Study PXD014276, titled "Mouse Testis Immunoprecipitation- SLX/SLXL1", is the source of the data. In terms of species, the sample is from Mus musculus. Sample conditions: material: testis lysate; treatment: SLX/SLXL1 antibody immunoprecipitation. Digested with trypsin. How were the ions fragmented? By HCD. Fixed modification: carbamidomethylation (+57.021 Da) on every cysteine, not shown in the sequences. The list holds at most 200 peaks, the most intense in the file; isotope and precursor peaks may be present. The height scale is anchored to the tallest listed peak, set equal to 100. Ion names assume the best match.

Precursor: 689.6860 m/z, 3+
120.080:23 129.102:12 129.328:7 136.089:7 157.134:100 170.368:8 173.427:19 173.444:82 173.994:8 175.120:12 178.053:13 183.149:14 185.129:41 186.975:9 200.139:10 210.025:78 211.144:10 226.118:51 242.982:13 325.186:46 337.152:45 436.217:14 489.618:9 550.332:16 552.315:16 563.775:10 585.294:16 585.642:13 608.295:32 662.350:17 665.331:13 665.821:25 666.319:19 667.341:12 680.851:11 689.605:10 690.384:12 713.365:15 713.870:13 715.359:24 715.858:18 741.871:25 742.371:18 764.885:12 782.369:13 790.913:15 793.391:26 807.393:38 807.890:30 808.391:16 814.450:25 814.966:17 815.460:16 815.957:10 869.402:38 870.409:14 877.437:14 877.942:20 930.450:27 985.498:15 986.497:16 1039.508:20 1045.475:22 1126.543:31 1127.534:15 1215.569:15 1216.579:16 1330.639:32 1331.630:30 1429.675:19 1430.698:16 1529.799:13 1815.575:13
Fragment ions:
552.315  y4
667.341  y5
782.369  y6
869.402  y7
1039.508  y9
1126.543  y10
563.775  y10++
1330.639  y12
665.821  y12++
715.359  y13++
764.885  y14++
877.437  y16++
585.294  y16+++
185.129  b2
129.102  y1-H2O
157.134  a2
325.186  int PQV
120.080  imm F
666.319  y12++ 13C
715.858  y13++ 13C
870.409  y7 13C
877.942  y16++ 13C
Shortlist:
1. AIEPQVVGFSGLSDDKNYK (prob. 0.99)
PTMs: none
Formula: C92H143N23O31
Monoisotopic mass: 2066.0320 Da
Precursor error: +2.0 ppm
Explained intensity: 35%
Residues whose order the peaks leave open: A1-I2, P4-Q5, G8-F9, G11-L12, K16-K19